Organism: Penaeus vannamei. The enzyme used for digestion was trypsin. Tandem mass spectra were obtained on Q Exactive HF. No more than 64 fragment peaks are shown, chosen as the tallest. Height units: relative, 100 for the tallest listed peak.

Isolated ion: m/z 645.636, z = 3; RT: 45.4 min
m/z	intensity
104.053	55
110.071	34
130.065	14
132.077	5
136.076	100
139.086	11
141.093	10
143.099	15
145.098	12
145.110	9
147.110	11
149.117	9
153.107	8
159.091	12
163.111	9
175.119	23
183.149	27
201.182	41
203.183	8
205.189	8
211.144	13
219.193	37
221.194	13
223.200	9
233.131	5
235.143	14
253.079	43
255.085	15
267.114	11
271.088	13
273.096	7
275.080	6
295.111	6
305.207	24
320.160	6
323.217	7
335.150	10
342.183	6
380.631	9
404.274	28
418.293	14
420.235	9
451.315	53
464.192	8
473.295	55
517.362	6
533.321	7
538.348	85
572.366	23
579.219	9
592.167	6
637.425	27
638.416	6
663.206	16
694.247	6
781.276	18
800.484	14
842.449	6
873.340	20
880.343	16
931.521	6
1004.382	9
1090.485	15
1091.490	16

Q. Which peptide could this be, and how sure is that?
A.
- NC(cam)DSDAPLMMYVSK(itraq8), confident, 99%

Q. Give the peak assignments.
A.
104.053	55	immonium M
110.071	34	?
130.065	14	?
132.077	5	?
136.076	100	immonium Y
139.086	11	?
141.093	10	?
143.099	15	?
145.098	12	?
145.110	9	?
147.110	11	?
149.117	9	?
153.107	8	?
159.091	12	?
163.111	9	?
175.119	23	?
183.149	27	?
201.182	41	?
203.183	8	?
205.189	8	?
211.144	13	?
219.193	37	?
221.194	13	?
223.200	9	?
233.131	5	?
235.143	14	?
253.079	43	?
255.085	15	?
267.114	11	?
271.088	13	?
273.096	7	?
275.080	6	b2
295.111	6	?
305.207	24	?
320.160	6	?
323.217	7	?
335.150	10	?
342.183	6	internal PLM
380.631	9	?
404.274	28	?
418.293	14	?
420.235	9	?
451.315	53	y1
464.192	8	?
473.295	55	?
517.362	6	?
533.321	7	?
538.348	85	y2
572.366	23	?
579.219	9	?
592.167	6	b5
637.425	27	y3
638.416	6	?
663.206	16	b6
694.247	6	?
781.276	18	?
800.484	14	y4
842.449	6	?
873.340	20	b8
880.343	16	?
931.521	6	y5
1004.382	9	b9
1090.485	15	?
1091.490	16	?

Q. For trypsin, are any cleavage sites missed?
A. No missed sites.

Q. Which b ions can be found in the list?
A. b2, b5, b6, b8 and b9.